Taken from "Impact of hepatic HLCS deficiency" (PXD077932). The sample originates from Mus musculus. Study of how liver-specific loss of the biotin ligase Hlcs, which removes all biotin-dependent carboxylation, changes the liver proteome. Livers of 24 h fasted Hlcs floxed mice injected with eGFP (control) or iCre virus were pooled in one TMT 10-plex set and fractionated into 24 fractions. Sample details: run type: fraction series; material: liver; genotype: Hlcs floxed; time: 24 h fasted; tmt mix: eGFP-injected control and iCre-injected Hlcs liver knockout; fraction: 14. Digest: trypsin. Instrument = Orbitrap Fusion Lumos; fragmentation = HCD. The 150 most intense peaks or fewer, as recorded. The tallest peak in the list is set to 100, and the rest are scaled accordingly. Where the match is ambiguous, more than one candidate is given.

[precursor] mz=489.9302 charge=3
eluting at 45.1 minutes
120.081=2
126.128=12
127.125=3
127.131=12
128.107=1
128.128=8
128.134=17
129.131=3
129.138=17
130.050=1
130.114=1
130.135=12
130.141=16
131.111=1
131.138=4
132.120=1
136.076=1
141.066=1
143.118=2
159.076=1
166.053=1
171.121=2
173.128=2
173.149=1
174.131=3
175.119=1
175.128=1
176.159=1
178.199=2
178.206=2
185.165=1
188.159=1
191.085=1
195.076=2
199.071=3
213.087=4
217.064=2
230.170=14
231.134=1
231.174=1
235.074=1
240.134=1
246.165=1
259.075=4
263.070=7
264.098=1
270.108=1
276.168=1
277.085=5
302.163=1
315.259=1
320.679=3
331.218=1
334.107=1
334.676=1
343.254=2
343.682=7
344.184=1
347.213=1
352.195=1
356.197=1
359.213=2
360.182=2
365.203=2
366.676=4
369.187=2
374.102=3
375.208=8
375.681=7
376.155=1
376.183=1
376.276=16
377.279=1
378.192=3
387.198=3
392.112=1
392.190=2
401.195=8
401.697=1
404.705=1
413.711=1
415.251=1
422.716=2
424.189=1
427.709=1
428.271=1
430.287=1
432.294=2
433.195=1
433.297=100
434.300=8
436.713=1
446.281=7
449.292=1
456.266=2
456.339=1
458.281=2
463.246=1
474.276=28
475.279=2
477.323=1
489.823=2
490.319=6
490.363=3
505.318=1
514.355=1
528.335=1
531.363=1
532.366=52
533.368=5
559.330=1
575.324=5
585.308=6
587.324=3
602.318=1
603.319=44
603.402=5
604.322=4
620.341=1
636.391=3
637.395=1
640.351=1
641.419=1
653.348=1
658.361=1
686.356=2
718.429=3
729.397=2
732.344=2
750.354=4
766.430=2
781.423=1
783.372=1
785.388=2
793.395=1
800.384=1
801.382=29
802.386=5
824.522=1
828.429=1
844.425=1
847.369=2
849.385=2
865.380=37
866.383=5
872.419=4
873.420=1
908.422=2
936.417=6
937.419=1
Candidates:
* [TMT6plex]-EVEM[Dioxidation]DAVGK[TMT6plex] - 90%
PTMs: a TMT 6/10/11-plex tag on the N-terminus, dioxidation on M4 and a TMT 6/10/11-plex tag on K9
Molecular formula: C56[13C]8H108N12[15N]2O22S
Theoretical neutral mass: 1466.7692 Da
Precursor mass error: -0.3 ppm
Cleavages seen: 8 of 8
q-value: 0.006
Protein: Carbamoyl-phosphate synthase [ammonia], mitochondrial (Cps1, Q8C196)
Protein positions: 1175-1183
Organism: Mus musculus
Residues whose order the peaks leave open: none
Fragment ions:
- tag reporter, 126.128
- tag reporter, 127.125
- tag reporter, 127.131
- tag reporter, 128.128
- tag reporter, 128.134
- tag reporter, 129.131
- tag reporter, 129.138
- tag reporter, 130.135
- tag reporter, 130.141
- tag reporter, 131.138
- tag ion, 230.170
- tag ion iso1, 231.174
- a1, 331.218
- b1, 359.213
- y1, 376.276
- y1 iso1, 377.279
- a2, 430.287
- y2, 433.297
- y2 iso1, 434.300
- b2, 458.281
- y3-H2O, 514.355
- y3, 532.366
- y3 iso1, 533.368
- a3, 559.330
- b3, 587.324
- y4, 603.402
- y5, 718.429
- b4-H2O, 732.344
- b4, 750.354
- b5-H2O, 847.369
- b5, 865.380
- b5 iso1, 866.383
- a6, 908.422
- b6, 936.417
- b6 iso1, 937.419